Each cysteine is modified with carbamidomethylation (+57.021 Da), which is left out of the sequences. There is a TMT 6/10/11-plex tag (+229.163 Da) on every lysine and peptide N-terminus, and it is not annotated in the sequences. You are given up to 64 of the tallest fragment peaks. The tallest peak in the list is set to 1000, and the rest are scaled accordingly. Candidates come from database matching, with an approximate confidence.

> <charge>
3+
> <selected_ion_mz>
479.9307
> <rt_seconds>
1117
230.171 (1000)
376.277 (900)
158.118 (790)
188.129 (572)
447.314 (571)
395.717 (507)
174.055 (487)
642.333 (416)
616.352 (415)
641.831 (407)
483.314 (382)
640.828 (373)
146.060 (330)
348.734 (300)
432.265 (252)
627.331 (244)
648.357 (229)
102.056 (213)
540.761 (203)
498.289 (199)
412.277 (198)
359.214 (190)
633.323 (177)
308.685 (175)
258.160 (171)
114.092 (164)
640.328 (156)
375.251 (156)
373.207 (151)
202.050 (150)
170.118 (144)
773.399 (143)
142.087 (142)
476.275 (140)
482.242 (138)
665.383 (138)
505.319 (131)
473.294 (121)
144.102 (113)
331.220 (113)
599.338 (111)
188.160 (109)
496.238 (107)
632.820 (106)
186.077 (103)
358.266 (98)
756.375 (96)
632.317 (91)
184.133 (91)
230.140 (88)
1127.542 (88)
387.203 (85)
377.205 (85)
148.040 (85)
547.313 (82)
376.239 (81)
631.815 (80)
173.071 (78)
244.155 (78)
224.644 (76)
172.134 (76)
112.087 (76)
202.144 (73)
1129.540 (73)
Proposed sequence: EREEW[Dioxidation]AK (good)
Chemical formula: C57[13C]8H102N14[15N]2O20
Bond coverage: 5 of 6
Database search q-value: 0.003
Protein: Cytochrome b-c1 complex subunit 7 (Uqcrb, Q9D855)
Protein's organism: Mus musculus
Observed mass: 1436.770 Da
Stretches of unproven order: none
Peak annotations: 102.06 (imm. E) | 112.09 (imm. R-NH3) | 230.17 (whole tag) | 258.16 (b2++) | 331.22 (a1) | 358.27 (y1-H2O) | 359.21 (b1) | 376.28 (y1) | 387.20 (b4++) | 447.31 (y2) | 496.24 (b5++) | 498.29 (b2-NH3) | 627.33 (b3-NH3) | 648.36 (y3-NH3) | 665.38 (y3) | 756.38 (b4-NH3) | 773.40 (b4)

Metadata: The material is from Mus musculus. Conditions of this sample: strain: C57BL/6 background; material: tibialis anterior muscle; health: mixed: healthy and Duchenne muscular dystrophy models; time: 80 weeks of age; multiplexed genotypes: wild type, mdx, mdx52 (3 mice each); fraction: IEF fraction 67. Enzyme: trypsin. MS/MS on Q Exactive, fragmentation by HCD.